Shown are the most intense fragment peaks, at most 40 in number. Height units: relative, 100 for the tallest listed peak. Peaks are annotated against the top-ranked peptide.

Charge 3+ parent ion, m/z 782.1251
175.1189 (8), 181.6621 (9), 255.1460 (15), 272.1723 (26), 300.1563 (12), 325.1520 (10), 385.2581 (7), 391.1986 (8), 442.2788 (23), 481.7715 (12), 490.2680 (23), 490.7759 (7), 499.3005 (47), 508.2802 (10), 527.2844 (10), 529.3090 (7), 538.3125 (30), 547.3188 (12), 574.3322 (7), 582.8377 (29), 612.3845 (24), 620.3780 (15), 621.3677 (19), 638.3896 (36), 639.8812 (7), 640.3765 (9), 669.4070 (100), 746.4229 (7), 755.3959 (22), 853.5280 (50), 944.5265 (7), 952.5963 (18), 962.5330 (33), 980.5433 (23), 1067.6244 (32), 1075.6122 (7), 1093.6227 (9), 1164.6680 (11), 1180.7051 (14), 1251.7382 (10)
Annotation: y1 175.1189 | y2 272.1723 | y3 385.2581 | y4 442.2788 | y5 499.3005 | y6 612.3845 | y7 669.4070 | y9 853.5280 | y10 952.5963 | y11 1067.6244 | y12 1180.7051 | y13 1251.7382 | b6 638.3896 | b10 980.5433 | b11 1093.6227 | b12 1164.6680 | y2-NH3 255.1460 | b5-NH3 508.2802 | b6-H2O 620.3780 | b6-NH3 621.3677 | b10-H2O 962.5330 | b11-H2O 1075.6122 | internal ALD 300.1563 | internal PTGSIA 527.2844
Sequence: QPISVIPTGSIALDVALGIGGLPR
Estimated probability: 0.99
Other contenders: none close
Molecular formula: C106H182N28O31; Theoretical neutral mass: 2343.3526 Da; Error: +0.4 ppm; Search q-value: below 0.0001; Species: Mycobacterium tuberculosis; Order not shown by the fragments: Q1-I6, P7-S10, A16-L17

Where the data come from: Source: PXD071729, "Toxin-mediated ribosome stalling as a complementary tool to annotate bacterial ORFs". Taxon: Mycobacterium tuberculosis H37Rv. Cleavage enzyme: trypsin. Spectrometer: Orbitrap Eclipse.